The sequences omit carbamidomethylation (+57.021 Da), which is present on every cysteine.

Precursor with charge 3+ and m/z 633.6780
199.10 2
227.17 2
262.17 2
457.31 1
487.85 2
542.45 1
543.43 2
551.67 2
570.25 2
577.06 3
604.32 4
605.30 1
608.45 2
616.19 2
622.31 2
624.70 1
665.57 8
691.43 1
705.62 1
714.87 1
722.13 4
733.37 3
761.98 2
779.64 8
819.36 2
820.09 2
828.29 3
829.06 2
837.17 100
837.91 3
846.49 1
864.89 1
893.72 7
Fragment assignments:
262.17  y2 +SR
604.32  y5 +NLD
733.37  y6 +E
487.85  y8 2+ +KL
551.67  y9 2+ +Q
608.45  y10 2+ +L
665.57  y11 2+ +N
722.13  y12 2+ +I
779.64  y13 2+ +D
837.17  y14 2+ +D
893.72  y15 2+ +I
199.10  a2
605.30  y5 isotope
Candidates, best first:
  LIDDINLQKLENLDSR (secure, 99%)
Mods: none
Elemental formula: C81H139N23O29
Theoretical neutral mass: 1898.0109 Da
Error: +0.7 ppm
Explained intensity: 81%
Bonds covered: 11 of 15
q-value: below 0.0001
Protein match: Uncharacterized protein (NWMN_1374, A0A0H3KCT4)
Protein positions: 7-22
Order not fixed by the main ion series: K9-L10, N12-D14, S15-R16

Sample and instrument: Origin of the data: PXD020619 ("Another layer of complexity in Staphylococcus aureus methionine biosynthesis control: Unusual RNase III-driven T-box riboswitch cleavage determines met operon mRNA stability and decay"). The analysed material came from Staphylococcus aureus subsp. aureus str. Newman. Protein cleavage by trypsin. Fragmentation method: CID. Fragment tolerance: 0.5 m/z.